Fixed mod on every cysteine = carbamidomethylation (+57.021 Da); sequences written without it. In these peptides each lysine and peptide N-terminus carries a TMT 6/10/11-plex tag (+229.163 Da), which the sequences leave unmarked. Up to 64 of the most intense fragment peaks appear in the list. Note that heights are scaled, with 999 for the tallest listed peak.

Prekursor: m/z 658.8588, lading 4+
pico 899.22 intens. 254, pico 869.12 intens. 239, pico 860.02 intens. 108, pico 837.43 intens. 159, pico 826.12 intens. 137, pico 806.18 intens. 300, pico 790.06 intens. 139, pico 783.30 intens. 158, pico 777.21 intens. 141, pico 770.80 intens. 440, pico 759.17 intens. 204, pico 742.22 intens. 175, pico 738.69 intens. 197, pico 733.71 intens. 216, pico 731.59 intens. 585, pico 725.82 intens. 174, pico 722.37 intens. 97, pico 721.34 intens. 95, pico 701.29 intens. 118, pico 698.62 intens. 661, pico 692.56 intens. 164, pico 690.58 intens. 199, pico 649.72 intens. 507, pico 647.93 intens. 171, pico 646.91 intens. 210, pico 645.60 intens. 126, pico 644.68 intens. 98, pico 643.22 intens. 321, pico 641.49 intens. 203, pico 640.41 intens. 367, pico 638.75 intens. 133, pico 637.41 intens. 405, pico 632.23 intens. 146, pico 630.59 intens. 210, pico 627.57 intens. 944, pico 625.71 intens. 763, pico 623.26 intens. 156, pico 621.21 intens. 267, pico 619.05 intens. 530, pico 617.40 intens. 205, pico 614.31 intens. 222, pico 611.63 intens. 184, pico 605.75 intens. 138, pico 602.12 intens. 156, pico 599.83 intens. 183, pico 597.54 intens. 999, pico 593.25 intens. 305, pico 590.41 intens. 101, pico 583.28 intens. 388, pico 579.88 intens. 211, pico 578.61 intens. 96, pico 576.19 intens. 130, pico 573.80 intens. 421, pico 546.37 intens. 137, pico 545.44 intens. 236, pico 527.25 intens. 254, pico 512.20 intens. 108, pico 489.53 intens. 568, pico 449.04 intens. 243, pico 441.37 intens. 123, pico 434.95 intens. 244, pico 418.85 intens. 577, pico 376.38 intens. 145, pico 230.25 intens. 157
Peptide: IETWHKPDLGTLENVHGLD (95%)
Monoisotopic mass: 2631.4062 Da; Precursor mass error: -0.1 ppm; Backbone bonds with an ion: 7 of 18; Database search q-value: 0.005; Protein: Phosphatidylinositol transfer protein beta isoform (PITPNB, P48739); Species: Homo sapiens; Peptide ends: one end was not made by the enzyme; Residues whose order the peaks leave open: I1-W4, H5-K6, P7-D8, G10-L12, E13-N14, H16-D19
Matched peaks: y4 441.37 | b5^2 or y8^2 449.04 | a3 545.44 | y14^3 or b11^3 579.88 | y15^3 625.71 | b6^2 627.57 | y13^2 690.58 | b14^3 698.62 | b15^3 731.59 | b8^2 733.71 | y7 783.30 | b9^2 790.06 | y14^2 or b11^2 869.12

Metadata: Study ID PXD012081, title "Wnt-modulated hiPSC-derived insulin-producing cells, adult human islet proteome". Sample organism: Homo sapiens. The sample: run type: fraction series; material: hiPSC-derived pancreatic endocrine cells and adult pancreatic islets (mixed in TMT pool); extract: basic pH reversed-phase peptide fraction. Digestion was done with trypsin. Spectra from Orbitrap Fusion, fragmentation method CID. MS2 resolution: low (0.5 m/z tolerance).